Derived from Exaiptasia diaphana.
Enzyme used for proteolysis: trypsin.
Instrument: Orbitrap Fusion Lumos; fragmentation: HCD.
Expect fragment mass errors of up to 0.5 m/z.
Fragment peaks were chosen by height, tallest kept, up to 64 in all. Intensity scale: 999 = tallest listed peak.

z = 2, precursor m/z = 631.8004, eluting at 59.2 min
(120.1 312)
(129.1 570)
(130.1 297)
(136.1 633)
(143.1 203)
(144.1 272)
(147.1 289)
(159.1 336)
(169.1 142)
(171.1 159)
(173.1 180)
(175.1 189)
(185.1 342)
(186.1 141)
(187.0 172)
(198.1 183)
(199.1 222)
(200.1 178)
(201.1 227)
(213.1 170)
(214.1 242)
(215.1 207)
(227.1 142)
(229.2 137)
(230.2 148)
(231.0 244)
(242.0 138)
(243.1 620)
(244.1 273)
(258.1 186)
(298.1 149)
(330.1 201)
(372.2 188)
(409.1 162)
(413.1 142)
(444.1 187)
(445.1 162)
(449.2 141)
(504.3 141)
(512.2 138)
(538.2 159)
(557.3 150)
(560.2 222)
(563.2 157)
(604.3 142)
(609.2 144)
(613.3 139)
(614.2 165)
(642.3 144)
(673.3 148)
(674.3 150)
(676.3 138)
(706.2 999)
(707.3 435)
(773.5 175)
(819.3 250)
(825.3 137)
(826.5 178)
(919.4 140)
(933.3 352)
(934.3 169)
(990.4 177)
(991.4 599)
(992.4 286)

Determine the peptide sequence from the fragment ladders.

The precursor m/z of 631.8004 at charge 2+ translates to a neutral mass of 1261.586 Da.

y ladder, read from the C-terminal end, beginning with water plus a proton (19.018):
y1 147.1: +128.1 = K/Q
y3 409.1: +262.0 = a gap, perhaps D + F, or D + M(+15.99), or M + M, or V + Y
y4 538.2: +129.1 = E
y5 609.2: +71.0 = A
y6 706.2: +97.0 = P
y7 819.3: +113.1 = L/I
y8 933.3: +114.0 = N
What is left from the last y ion to MH+: 329.3 = a gap of unknown composition

b series, read from the N-terminus, starting from a proton (1.007):
b2 231.0: +230.0 = a gap, perhaps D + D, or E + T, or M + V
b3 330.1: +99.1 = V
b4 444.1: +114.0 = N
b5 557.3: +113.2 = L/I

What the steps support is [230.0]VNLPAE[262.0](K/Q); they leave the rest open. Each L may be isoleucine.

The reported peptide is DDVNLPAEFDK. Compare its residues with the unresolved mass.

- DD: calculated 230.054, observed 230.0
- FD: calculated 262.095, observed 262.0
The peptide's calculated mass is 1261.583 Da.

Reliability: 99%
Peak identities:
y1 +K: 147.1
y3 +FD: 409.1
y4 +E: 538.2
y5 +A: 609.2
y6 +P: 706.2
y7 +L: 819.3
y8 +N: 933.3
b2 +DD: 231.0
b3 +V: 330.1
b4 +N: 444.1
b5 +L: 557.3
y1-18: 129.1
Imm-F: 120.1
y6 13C: 707.3
y8 13C: 934.3